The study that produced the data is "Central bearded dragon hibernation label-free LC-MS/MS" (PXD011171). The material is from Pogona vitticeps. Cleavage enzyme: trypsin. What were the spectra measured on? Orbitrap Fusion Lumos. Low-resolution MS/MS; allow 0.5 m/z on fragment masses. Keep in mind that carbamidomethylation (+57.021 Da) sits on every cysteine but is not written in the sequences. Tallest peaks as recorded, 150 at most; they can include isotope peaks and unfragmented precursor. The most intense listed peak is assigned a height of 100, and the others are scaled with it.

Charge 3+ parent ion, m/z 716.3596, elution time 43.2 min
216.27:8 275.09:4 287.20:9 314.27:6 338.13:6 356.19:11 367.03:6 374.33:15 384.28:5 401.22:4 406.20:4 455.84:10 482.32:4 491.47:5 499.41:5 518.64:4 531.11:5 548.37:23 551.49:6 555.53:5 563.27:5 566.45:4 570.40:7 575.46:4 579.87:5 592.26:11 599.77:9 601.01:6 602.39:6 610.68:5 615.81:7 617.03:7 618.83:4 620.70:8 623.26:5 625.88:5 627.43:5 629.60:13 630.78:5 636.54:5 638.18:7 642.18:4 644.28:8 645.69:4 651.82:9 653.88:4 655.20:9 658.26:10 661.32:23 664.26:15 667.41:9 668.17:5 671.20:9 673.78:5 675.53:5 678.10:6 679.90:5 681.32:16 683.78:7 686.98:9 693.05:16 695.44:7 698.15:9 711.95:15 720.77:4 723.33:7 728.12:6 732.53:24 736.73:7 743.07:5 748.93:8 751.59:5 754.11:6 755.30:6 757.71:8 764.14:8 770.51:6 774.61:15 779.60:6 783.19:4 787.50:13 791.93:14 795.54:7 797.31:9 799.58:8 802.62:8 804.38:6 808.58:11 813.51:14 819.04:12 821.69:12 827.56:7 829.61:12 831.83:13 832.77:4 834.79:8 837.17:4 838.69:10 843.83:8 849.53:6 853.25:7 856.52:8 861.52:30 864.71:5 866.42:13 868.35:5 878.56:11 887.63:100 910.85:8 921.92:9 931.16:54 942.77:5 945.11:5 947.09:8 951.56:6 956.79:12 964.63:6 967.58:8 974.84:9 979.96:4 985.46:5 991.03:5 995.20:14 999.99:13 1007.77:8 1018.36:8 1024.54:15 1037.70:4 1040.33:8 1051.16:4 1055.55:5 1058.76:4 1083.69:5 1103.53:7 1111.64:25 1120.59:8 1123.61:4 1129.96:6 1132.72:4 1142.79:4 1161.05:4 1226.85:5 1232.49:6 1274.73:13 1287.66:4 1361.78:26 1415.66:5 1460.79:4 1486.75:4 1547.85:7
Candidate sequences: {"ASKSPESVSYSYEAIGKTSR": "high"}
Modified residues: none
Formula: C92H147N25O34
Calculated monoisotopic mass: 2146.0542 Da
Precursor mass error: +1.3 ppm
Share of listed intensity explained: 36%
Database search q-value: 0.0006
Source protein: Microtubule-associated protein 1B (MAP1B, A0A6J0TBL4)
Taxon: Pogona vitticeps
Identified fragments:
y16++: 887.63
y17++: 931.16
y8: 861.52
y12: 1361.78
y10: 1111.64
y7: 732.53
y6: 661.32
y5: 548.37
y19+++: 693.05
y12++: 681.32
y9: 1024.54
y14++: 774.61
b4: 374.33
y18++: 995.20
y11: 1274.73
b4-H2O: 356.19
y16-H2O++: 878.56
y16+++: 592.26
b3: 287.20
y14: 1547.85
b13: 1415.66
b11: 1123.61
y13: 1460.79
b14: 1486.75